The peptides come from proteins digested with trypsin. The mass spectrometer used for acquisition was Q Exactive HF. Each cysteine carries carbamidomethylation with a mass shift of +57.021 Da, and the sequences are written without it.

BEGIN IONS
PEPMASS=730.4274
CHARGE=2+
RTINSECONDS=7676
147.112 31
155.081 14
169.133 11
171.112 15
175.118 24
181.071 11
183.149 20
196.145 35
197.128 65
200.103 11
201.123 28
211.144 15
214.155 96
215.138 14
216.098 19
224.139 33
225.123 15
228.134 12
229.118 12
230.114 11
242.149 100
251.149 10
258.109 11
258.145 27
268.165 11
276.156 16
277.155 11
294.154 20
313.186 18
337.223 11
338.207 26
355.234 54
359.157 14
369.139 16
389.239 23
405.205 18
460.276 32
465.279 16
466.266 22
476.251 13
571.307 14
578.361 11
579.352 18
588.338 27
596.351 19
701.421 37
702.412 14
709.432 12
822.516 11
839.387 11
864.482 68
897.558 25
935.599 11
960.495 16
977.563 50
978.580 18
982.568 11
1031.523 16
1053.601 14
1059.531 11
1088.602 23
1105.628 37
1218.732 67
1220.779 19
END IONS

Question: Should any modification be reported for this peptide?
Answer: No modifications to list.

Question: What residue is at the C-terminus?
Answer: K (lysine).

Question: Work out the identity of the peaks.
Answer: 147.112 -> y1+ | 276.156 -> y2+ | 389.239 -> y3+ | 460.276 -> y4+ | 588.338 -> y5+ | 701.421 -> y6+ | 864.482 -> y7+ | 977.563 -> y8+ | 1105.628 -> y9+ | 242.149 -> b2+ | 355.234 -> b3+ | 258.145 -> y2-H2O+ | 571.307 -> y5-NH3+ | 1088.602 -> y9-NH3+ | 224.139 -> b2-H2O+ | 225.123 -> b2-NH3+ | 337.223 -> b3-H2O+ | 338.207 -> b3-NH3+ | 465.279 -> b4-H2O+ | 466.266 -> b4-NH3+ | 578.361 -> b5-H2O+ | 579.352 -> b5-NH3+ | 982.568 -> b8-H2O+ | 1053.601 -> b9-H2O+ | 214.155 -> a2+ | 200.103 -> internal QA | 277.155 -> internal LY | 313.186 -> internal LQA | 476.251 -> internal YLQA

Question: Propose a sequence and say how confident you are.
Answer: QLLQLYLQALEK - 0.99

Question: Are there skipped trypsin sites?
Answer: Missed cleavages: none.

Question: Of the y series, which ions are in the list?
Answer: y1, y2, y3, y4, y5, y6, y7, y8 and y9.

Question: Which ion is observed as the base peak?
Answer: It is b2+ at m/z 242.149: the first 2 residues (QL), charge 1+.